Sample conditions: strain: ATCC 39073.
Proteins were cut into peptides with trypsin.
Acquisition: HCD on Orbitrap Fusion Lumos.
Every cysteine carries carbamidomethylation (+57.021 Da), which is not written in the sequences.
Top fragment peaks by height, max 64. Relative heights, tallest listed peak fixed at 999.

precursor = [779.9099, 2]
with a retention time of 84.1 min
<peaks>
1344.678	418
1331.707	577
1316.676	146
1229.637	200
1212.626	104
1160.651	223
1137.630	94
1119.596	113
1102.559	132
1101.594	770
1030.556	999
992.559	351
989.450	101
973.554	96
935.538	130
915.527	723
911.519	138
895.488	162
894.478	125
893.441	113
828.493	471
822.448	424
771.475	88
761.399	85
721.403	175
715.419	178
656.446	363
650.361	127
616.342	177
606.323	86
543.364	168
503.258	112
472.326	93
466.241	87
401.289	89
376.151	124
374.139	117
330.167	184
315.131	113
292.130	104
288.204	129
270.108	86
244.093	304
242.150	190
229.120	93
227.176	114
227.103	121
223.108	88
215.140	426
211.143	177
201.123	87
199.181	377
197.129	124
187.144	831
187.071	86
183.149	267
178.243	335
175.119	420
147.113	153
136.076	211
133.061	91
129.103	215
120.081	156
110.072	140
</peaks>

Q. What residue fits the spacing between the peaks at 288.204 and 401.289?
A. A difference of 113.085 is observed; it matches leucine or isoleucine (L/I), residue mass 113.084.

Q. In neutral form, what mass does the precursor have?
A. By the relation M = (m/z − 1.00728) × 2, M is 1557.805 Da.

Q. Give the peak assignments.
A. y1 175.119, y2 288.204, y3 401.289, y4 472.326, y5 543.364, y6 656.446, y7 771.475, y8 828.493, y9 915.527, y10 1030.556, y11 1101.594, y13 1344.678, b2 215.140, b3 330.167, y12-NH3 1212.626, y12-H2O++ 606.323, b2-H2O 197.129, a2 187.144, int(AD) 187.071, int(LI-CO) 199.181, int(LD-CO) 201.123, int(LI) 227.176, int(LD) 229.120, int(DQ) 244.093, int(DQA) 315.131

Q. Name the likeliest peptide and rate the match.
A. TLDQADSGDLAALIR
Estimated confidence: 0.99
Close rivals: none

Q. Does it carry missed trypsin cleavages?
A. Count: 0.

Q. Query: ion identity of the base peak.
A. m/z 1030.556, ion y10, the last 10 residues (DSGDLAALIR), charge 1+.